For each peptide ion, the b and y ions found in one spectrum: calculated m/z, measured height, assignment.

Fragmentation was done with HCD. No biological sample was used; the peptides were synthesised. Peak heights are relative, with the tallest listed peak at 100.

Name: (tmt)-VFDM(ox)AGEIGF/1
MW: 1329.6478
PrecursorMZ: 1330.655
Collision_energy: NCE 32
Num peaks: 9
329.239 27 b1
476.307 17 b2
591.334 100 b3
738.369 13 b4
809.406 10 b5
866.428 7 b6
995.471 38 b7
1108.555 15 b8
1165.576 5 b9

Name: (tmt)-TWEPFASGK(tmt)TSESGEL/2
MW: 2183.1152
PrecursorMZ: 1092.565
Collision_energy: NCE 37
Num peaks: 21
331.218 62 b1
517.297 40 b2
646.340 100 b3
731.908 12 b9(2+)
743.393 9 b4
769.899 3 y13(2+)
782.432 6 b10(2+)
825.948 6 b11(2+)
890.461 30 b5
933.986 5 b13(2+)
961.498 17 b6
962.496 12 b14(2+)
1027.018 14 b15(2+)
1048.530 8 b7
1079.578 4 y8
1136.600 12 y9
1223.632 18 y10
1294.669 10 y11
1441.737 3 y12
1538.790 34 y13
1667.833 3 y14

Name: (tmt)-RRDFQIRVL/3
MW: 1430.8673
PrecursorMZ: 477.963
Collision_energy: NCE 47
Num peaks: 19
132.102 32 y1
193.639 16 b1(2+)
231.170 28 y2
250.681 100 y4(2+)
271.690 70 b2(2+)
329.203 38 b3(2+)
386.271 56 b1
387.271 74 y3
402.738 90 b4(2+)
445.758 32 y7(2+)
466.767 72 b5(2+)
500.355 62 y4
523.309 80 b6(2+)
523.809 60 y8(2+)
628.414 34 y5
775.482 62 y6
804.468 6 b4
890.509 24 y7
932.526 6 b5

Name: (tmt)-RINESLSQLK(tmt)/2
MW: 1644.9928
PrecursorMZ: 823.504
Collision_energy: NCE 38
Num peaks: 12
376.276 100 y1
386.271 22 b1
489.360 22 y2
579.327 8 b8(2+)
617.418 8 y3
704.450 12 y4
742.441 14 b4
904.567 15 y6
942.557 7 b6
1157.648 7 b8
1260.736 12 y9
1270.732 10 b9

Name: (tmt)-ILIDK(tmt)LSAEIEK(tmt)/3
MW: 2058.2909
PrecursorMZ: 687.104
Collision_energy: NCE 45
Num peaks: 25
343.254 100 b1
376.276 55 y1
456.338 70 b2
505.318 35 y2
521.357 14 b5(2+)
569.422 23 b3
577.899 8 b6(2+)
618.402 26 y3
621.415 15 b7(2+)
656.934 8 b8(2+)
684.449 63 b4
688.432 15 y8(2+)
721.455 18 b9(2+)
745.945 4 y9(2+)
747.445 14 y4
777.997 2 b10(2+)
802.487 4 y10(2+)
818.482 15 y5
842.518 2 b11(2+)
859.029 4 y11(2+)
905.514 27 y6
1018.598 13 y7
1041.707 3 b5
1241.823 1 b7
1441.903 1 b9

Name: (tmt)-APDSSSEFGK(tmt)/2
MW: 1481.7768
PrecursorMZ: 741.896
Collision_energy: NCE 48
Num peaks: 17
301.207 100 b1
376.276 24 y1
398.260 4 b2
433.297 42 y2
513.287 43 b3
580.366 30 y3
600.319 6 b4
687.351 5 b5
709.408 6 y4
774.383 4 b6
796.440 7 y5
883.472 4 y6
903.426 4 b7
970.504 6 y7
1050.494 1 b8
1085.531 2 y8
1182.584 4 y9